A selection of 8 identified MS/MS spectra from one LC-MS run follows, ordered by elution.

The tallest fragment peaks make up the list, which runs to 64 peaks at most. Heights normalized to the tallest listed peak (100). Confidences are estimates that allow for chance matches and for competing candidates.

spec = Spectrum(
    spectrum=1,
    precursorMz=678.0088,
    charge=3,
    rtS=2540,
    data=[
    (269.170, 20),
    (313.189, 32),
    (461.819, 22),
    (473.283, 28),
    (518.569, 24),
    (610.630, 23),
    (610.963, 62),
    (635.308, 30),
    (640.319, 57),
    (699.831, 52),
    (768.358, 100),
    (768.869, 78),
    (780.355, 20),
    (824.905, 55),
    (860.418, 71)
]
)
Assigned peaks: b3 at 313.189, y4 at 473.283, y10^2 at 635.308, y16^3 at 640.319, y11^2 at 699.831, y12^2 at 768.358, y13^2 at 824.905, y14^2 at 860.418
Candidate: LAQALHEMREQHDAQVR [strong]
Molecular formula: C84H138N30O27S; Backbone bonds with an ion: 7 of 16; Observed mass: 2031.005 Da; Residues the ladder does not order: A2-Q3, M8-D13, A14-R17

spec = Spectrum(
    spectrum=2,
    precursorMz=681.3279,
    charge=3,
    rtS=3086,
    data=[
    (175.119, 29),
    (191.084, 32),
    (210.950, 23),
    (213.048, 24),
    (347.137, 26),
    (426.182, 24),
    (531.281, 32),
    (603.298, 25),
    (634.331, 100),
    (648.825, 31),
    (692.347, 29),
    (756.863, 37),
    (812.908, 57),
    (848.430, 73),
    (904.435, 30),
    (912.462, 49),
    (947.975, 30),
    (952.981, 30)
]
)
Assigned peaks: y1 at 175.119, a2 at 191.084, b3 at 347.137, y10^2 at 634.331, y13^2 at 812.908, y14^2 at 848.430, y15^2 at 912.462, y16^2 at 947.975
Candidate: M(+15.99)AQALEDLRSQHDEQVR [strong]
Molecular formula: C82H136N28O31S; Backbone bonds with an ion: 6 of 16; Observed mass: 2040.962 Da; Residues the ladder does not order: L5-D7, L8-V16

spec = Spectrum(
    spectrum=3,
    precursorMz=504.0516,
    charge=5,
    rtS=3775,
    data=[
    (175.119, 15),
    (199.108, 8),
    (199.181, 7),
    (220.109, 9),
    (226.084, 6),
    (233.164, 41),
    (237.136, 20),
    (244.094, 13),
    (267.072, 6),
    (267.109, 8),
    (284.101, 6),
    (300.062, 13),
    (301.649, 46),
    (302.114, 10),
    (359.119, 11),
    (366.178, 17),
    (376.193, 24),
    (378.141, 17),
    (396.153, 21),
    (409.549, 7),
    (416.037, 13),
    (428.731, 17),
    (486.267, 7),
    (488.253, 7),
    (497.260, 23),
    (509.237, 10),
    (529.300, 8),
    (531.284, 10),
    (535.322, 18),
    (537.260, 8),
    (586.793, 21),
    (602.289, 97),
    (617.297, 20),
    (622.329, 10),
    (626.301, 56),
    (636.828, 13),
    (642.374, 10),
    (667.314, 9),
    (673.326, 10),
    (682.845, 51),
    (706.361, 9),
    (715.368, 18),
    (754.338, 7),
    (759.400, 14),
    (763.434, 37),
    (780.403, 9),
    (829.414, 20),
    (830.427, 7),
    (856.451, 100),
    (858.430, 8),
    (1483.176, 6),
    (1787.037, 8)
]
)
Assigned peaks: y1 at 175.119, b2 at 237.136, y5^2 at 301.649, b3 at 366.178, y3 at 376.193, b10^2 at 586.793, y5 at 602.289, y6 at 673.326, b13-H2O^2 at 706.361, b13^2 at 715.368, b15^2 at 829.414
Candidate: VHELKEHNGQVTGIDWAPESNR [strong]
Molecular formula: C108H166N34O36; Backbone bonds with an ion: 9 of 21; Observed mass: 2515.222 Da; Residues the ladder does not order: V1-H2, L4-Q10, V11-G13, I14-D15, P18-E19, S20-N21

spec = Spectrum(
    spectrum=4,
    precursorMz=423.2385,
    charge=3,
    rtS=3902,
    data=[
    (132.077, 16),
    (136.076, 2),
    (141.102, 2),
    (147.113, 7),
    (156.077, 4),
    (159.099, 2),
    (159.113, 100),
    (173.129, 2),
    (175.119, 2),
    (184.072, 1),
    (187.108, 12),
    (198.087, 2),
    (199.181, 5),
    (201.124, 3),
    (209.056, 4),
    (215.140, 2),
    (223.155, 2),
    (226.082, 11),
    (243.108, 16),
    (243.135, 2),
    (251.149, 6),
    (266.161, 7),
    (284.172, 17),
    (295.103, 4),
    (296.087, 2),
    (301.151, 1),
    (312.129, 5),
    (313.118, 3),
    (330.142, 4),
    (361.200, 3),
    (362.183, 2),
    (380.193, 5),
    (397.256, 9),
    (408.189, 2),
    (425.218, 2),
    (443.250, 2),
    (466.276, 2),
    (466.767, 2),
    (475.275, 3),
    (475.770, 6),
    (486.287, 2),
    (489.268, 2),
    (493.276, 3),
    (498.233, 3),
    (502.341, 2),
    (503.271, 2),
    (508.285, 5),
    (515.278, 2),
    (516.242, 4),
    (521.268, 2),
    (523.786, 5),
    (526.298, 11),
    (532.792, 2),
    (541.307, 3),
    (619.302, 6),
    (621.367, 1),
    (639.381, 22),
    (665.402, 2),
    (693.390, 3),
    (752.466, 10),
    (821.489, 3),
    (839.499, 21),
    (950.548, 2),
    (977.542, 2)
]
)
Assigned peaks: y1 at 147.113, a2 at 159.113, int(SL-CO) at 173.129, b2 at 187.108, int(SL) at 201.124, int(LE-CO) at 215.140, int(LH-CO) at 223.155, int(NQ) at 243.108, int(LE) at 243.135, int(LH) at 251.149, y2-H2O at 266.161, y2 at 284.172, b3 at 301.151, int(NQS-H2O) at 312.129, int(NQS) at 330.142, int(ELH-H2O) at 362.183, int(ELH) at 380.193, y3 at 397.256, int(SLLE) at 443.250, y8-H2O^2 at 475.275, y8-NH3^2 at 475.770, int(LELH) at 493.276, b5-H2O at 498.233, y4-H2O at 508.285, b5 at 516.242, y4 at 526.298, y9-NH3^2 at 532.792, y9^2 at 541.307, y5-H2O at 621.367, y5 at 639.381, y6 at 752.466, y7-H2O at 821.489, y7 at 839.499
Candidate: SVNQSLLELHK [very strong]
Molecular formula: C55H94N16O18; Backbone bonds with an ion: 9 of 10; Observed mass: 1266.694 Da; Residues the ladder does not order: S1-V2

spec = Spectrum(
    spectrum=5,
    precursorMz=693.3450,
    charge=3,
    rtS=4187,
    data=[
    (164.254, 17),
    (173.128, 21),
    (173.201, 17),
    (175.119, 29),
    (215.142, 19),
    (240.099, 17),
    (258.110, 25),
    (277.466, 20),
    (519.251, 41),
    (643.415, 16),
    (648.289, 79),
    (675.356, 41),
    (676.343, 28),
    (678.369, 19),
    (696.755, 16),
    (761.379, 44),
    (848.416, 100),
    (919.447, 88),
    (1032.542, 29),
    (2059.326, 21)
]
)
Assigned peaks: y1 at 175.119, b2-H2O at 240.099, b2 at 258.110, y4 at 519.251, y5 at 648.289, y6 at 761.379, y7 at 848.416, y8 at 919.447, y9 at 1032.542
Candidate: QELTEKDTTIASLEETNR [strong]
Molecular formula: C85H144N24O36; Backbone bonds with an ion: 8 of 17; Observed mass: 2077.013 Da; Residues the ladder does not order: Q1-E2, L3-T9, E15-N17

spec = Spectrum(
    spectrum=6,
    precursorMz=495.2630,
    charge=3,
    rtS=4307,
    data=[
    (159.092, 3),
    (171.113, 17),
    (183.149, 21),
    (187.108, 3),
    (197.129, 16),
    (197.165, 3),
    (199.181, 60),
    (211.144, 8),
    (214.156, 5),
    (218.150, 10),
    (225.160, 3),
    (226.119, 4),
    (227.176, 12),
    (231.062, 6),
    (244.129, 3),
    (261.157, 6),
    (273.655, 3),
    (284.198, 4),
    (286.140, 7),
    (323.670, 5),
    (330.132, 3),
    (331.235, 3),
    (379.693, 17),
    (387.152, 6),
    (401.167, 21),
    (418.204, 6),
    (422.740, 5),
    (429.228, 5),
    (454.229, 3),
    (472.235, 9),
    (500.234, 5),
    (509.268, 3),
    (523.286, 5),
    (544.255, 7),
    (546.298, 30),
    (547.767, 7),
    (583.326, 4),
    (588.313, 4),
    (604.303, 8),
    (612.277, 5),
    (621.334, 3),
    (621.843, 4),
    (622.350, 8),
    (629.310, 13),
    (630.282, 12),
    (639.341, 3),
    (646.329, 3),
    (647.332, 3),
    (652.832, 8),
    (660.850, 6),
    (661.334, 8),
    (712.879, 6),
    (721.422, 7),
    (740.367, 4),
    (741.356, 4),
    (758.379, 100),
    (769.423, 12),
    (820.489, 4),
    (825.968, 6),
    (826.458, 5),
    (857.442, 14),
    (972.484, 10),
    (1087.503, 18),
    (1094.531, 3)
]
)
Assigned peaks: int(IG) at 171.113, int(VP) at 197.129, a2 at 199.181, b2 at 227.176, int(DD) at 231.062, y2-H2O at 244.129, y5^2 at 273.655, b3 at 284.198, int(GID) at 286.140, int(DDV) at 330.132, y7^2 at 379.693, int(GIDD) at 401.167, y8^2 at 429.228, y10^2 at 544.255, y5 at 546.298, b11^2 at 583.326, int(PDARGD) at 612.277, y12^2 at 629.310, y6 at 661.334, y7-H2O at 740.367, y7-NH3 at 741.356, y7 at 758.379, y8 at 857.442, y9 at 972.484, y10 at 1087.503
Candidate: LIGIDDVPDARGDK [very strong]
Molecular formula: C63H106N18O23; Backbone bonds with an ion: 9 of 13; Observed mass: 1482.767 Da; Residues the ladder does not order: A10-R11, G12-K14

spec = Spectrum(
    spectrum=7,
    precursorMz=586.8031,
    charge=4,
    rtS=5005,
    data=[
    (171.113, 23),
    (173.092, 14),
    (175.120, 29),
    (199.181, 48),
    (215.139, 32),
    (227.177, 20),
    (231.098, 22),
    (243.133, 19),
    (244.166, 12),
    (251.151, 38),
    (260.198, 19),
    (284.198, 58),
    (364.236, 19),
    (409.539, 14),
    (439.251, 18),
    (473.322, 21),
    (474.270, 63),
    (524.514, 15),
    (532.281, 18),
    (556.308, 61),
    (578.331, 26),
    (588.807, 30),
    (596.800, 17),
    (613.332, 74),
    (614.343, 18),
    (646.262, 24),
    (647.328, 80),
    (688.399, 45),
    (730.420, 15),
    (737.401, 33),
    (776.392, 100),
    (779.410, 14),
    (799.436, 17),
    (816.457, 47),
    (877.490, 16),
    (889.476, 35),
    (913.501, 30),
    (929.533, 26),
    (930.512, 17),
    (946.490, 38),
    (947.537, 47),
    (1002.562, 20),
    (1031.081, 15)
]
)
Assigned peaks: b2 at 251.151, b3 at 364.236, y7^2 at 439.251, y4 at 473.322, y9^2 at 532.281, y10^2 at 596.800, y11^2 at 647.328, y6 at 730.420, b7 at 737.401, y7 at 877.490
Candidate: LHLGSTQNSLTEADFQELGRK [strong]
Molecular formula: C100H162N30O35; Backbone bonds with an ion: 9 of 20; Observed mass: 2343.183 Da; Residues the ladder does not order: L1-H2, G4-Q7, N8-L10, A13-D14, Q16-E17, L18-K21

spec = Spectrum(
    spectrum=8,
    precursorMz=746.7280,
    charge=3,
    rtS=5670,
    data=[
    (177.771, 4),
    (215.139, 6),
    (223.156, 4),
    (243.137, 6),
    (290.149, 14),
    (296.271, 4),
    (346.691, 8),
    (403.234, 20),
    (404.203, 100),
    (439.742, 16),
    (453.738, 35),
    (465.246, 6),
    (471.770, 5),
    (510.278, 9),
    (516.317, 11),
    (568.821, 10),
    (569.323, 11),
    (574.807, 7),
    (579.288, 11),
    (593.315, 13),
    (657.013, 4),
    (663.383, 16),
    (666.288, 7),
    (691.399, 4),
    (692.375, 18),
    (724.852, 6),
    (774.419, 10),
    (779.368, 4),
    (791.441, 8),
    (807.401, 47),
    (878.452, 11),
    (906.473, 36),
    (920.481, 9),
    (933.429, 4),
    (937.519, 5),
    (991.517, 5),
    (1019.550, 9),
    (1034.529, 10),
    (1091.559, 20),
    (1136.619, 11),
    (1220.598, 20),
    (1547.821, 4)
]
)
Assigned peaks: y6^2 at 346.691, y7^2 at 403.234, y8^2 at 471.770, y10^2 at 568.821, y10^2 iso1 at 569.323, y5 at 593.315, y6 at 692.375, y14^2 at 774.419, b17^2 at 920.481, y10 at 1136.619, y14 at 1547.821
Candidate: LDGYELPNSLPPHLVPPSHR [strong]
Molecular formula: C102H156N28O29; Backbone bonds with an ion: 7 of 19; Observed mass: 2237.162 Da; Residues the ladder does not order: L1-L6, P7-L10, S18-R20

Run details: The biological source of the sample is Mus musculus. Enzyme used for proteolysis: trypsin. Recorded with HCD fragmentation (instrument: Orbitrap Exploris 480).